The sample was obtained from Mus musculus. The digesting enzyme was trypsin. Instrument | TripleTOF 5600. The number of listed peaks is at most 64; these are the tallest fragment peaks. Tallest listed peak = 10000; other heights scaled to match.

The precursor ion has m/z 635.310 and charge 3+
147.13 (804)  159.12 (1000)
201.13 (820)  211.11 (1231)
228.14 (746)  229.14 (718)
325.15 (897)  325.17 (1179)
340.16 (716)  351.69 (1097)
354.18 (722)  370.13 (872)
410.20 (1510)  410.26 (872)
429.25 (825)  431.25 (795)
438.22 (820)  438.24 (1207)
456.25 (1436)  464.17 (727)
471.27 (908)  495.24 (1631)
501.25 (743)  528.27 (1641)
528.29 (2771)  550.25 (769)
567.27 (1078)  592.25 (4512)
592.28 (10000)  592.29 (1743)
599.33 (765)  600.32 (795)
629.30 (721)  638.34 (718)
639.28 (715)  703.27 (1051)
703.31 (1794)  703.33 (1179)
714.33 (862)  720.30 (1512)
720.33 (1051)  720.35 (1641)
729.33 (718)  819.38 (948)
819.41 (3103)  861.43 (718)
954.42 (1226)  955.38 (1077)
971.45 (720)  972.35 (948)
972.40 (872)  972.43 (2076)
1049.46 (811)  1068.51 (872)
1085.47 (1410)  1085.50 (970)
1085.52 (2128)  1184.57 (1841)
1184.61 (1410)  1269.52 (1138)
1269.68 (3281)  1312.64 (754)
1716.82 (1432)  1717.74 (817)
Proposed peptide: EVNLEESGGGLVQPGGSM(ox)K (0.85)
Chemical formula: C78H130N22O31S; Theoretical neutral mass: 1902.8993 Da; Intensity explained: 39%; Bond coverage: 6 of 18; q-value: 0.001; Precursor neutral mass: 1902.908 Da; Residues the ladder does not order: E1-L4, S7-G10, P14-K19
Fragment matches:
147.13 (804)(?)  159.12 (1000)(?)
201.13 (820)(?)  211.11 (1231)(?)
228.14 (746)(internal GGL)  229.14 (718)(?)
325.15 (897)(b3-H2O)  325.17 (1179)(?)
340.16 (716)(internal QPGG)  351.69 (1097)(?)
354.18 (722)(?)  370.13 (872)(?)
410.20 (1510)(y8++)  410.26 (872)(?)
429.25 (825)(?)  431.25 (795)(?)
438.22 (820)(?)  438.24 (1207)(b4-H2O)
456.25 (1436)(b4)  464.17 (727)(?)
471.27 (908)(?)  495.24 (1631)(?)
501.25 (743)(?)  528.27 (1641)(?)
528.29 (2771)(?)  550.25 (769)(?)
567.27 (1078)(b5-H2O)  592.25 (4512)(?)
592.28 (10000)(y6)  592.29 (1743)(?)
599.33 (765)(?)  600.32 (795)(?)
629.30 (721)(parent-H2O+++)  638.34 (718)(?)
639.28 (715)(?)  703.27 (1051)(?)
703.31 (1794)(y7-NH3)  703.33 (1179)(?)
714.33 (862)(b6)  720.30 (1512)(?)
720.33 (1051)(y7)  720.35 (1641)(?)
729.33 (718)(?)  819.38 (948)(?)
819.41 (3103)(y8)  861.43 (718)(?)
954.42 (1226)(b10-H2O)  955.38 (1077)(b10-NH3)
971.45 (720)(?)  972.35 (948)(?)
972.40 (872)(?)  972.43 (2076)(b10)
1049.46 (811)(?)  1068.51 (872)(?)
1085.47 (1410)(?)  1085.50 (970)(?)
1085.52 (2128)(b11)  1184.57 (1841)(b12)
1184.61 (1410)(?)  1269.52 (1138)(?)
1269.68 (3281)(?)  1312.64 (754)(b13)
1716.82 (1432)(?)  1717.74 (817)(?)